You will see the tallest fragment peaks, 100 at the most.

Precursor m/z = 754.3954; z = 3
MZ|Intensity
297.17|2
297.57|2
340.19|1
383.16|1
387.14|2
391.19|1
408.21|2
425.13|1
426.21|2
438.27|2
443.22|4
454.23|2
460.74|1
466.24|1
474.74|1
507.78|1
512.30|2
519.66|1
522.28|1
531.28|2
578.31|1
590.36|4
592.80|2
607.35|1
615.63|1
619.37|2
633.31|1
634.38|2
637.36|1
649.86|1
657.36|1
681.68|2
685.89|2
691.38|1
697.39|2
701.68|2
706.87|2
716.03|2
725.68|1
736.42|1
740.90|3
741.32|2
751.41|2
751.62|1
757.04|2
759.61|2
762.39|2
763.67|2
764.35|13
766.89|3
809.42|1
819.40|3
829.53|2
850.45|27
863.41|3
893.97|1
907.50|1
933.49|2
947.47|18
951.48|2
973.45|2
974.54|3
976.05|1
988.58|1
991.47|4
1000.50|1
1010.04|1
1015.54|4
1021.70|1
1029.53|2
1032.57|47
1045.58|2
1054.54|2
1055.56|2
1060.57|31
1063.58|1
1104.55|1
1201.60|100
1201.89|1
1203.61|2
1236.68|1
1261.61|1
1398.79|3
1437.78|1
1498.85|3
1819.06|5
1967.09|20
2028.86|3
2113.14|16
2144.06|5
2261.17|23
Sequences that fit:
1) GDAAKPPVNPIPLQVPDKEFE | 90%
Modifications: none | Chemical formula: C103H161N25O32 | Theoretical neutral mass: 2260.1739 Da | Precursor error: -4.2 ppm | Intensity explained: 54% | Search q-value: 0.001 | Protein match: Troponin T (tnt-2, Q7Z072) | Location: 379-399 | Measured neutral mass: 2260.164 Da | Order not fixed by the main ion series: G1-K5, P6-N9, P10-I11, P16-E19, F20-E21
What each peak is: 443.22 [b5]; 522.28 [b11-NH3++]; 592.80 [y10-NH3++]; 691.38 [b14-NH3++]; 697.39 [y12-H2O++]; 740.90 [b15-NH3++]; 764.35 [y6]; 850.45 [b9]; 863.41 [y7]; 973.45 [y8-H2O]; 991.47 [y8]; 1060.57 [b11]; 1104.55 [y9]; 1201.60 [y10]; 1398.79 [b14]; 1967.09 [b19]; 2261.17 [precursor]

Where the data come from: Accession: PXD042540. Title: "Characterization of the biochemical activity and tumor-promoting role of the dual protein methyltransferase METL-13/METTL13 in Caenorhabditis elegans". The origin of the sample is Caenorhabditis elegans. Enzyme: Glu-C.